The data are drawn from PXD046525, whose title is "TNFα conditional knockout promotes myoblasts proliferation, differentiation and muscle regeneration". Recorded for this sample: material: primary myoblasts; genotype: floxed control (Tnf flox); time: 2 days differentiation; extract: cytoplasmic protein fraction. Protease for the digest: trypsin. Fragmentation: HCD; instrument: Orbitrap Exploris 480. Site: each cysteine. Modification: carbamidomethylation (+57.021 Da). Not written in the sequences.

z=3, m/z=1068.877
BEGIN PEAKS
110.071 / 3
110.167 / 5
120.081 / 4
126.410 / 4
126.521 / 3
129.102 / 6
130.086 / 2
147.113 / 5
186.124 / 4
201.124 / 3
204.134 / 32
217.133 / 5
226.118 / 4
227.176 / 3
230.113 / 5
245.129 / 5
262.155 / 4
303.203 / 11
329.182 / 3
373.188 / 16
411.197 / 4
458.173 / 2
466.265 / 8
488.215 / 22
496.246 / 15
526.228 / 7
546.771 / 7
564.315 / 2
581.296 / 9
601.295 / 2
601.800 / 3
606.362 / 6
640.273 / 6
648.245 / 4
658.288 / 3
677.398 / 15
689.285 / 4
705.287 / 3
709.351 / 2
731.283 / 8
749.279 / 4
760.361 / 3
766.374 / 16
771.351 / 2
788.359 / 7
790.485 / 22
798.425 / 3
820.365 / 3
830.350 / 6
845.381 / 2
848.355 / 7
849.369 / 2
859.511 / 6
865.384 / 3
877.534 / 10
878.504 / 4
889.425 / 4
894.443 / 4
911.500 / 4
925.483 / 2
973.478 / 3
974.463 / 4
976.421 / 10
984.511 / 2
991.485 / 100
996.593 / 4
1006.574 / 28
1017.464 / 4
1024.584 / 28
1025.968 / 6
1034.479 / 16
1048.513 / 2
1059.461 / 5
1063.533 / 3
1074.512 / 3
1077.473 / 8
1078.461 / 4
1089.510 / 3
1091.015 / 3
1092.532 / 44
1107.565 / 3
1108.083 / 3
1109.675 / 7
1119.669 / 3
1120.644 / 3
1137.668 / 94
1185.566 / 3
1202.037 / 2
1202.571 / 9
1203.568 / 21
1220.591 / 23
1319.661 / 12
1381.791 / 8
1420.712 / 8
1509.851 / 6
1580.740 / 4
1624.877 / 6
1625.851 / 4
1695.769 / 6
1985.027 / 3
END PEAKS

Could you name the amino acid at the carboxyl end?
K, lysine.

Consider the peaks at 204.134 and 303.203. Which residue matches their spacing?
The difference is 99.069, which corresponds to valine (V), residue mass 99.068.

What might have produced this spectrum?
LLIEHALSFLPFQDCTVQTPQGQDYVGK
Probability correct: 99%
Other possibilities: none in contention

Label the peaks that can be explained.
* 110.071 = imm H
* 120.081 = imm F
* 129.102 = y1-H2O
* 130.086 = y1-NH3
* 147.113 = y1
* 186.124 = y2-H2O
* 201.124 = internal LS
* 204.134 = y2
* 217.133 = internal PF-CO
* 226.118 = internal PQ
* 227.176 = b2
* 230.113 = internal QT
* 245.129 = internal PF
* 303.203 = y3
* 329.182 = internal TVQ
* 373.188 = internal PFQ
* 411.197 = internal PQGQ
* 466.265 = y4
* 488.215 = internal PFQD
* 496.246 = y9++
* 526.228 = internal PQGQD
* 546.771 = y10++
* 581.296 = y5
* 601.800 = y11-H2O++
* 606.362 = b5
* 648.245 = internal PFQDC
* 677.398 = b6
* 689.285 = internal PQGQDY
* 709.351 = y6
* 766.374 = y7
* 790.485 = b7
* 859.511 = b8-H2O
* 973.478 = y9-H2O
* 974.463 = y9-NH3
* 984.511 = b17-NH3++
* 991.485 = y9
* 996.593 = a9
* 1006.574 = b9-H2O
* 1024.584 = b9
* 1025.968 = y18-NH3++
* 1034.479 = y18++
* 1091.015 = y19++
* 1092.532 = y10
* 1107.565 = b19++
* 1109.675 = a10
* 1137.668 = b10
* 1202.571 = y11-H2O
* 1203.568 = y11-NH3
* 1220.591 = y11
* 1319.661 = y12
* 1381.791 = b12
* 1420.712 = y13
* 1509.851 = b13
* 1580.740 = y14
* 1624.877 = b14
* 1695.769 = y15
* 1985.027 = b17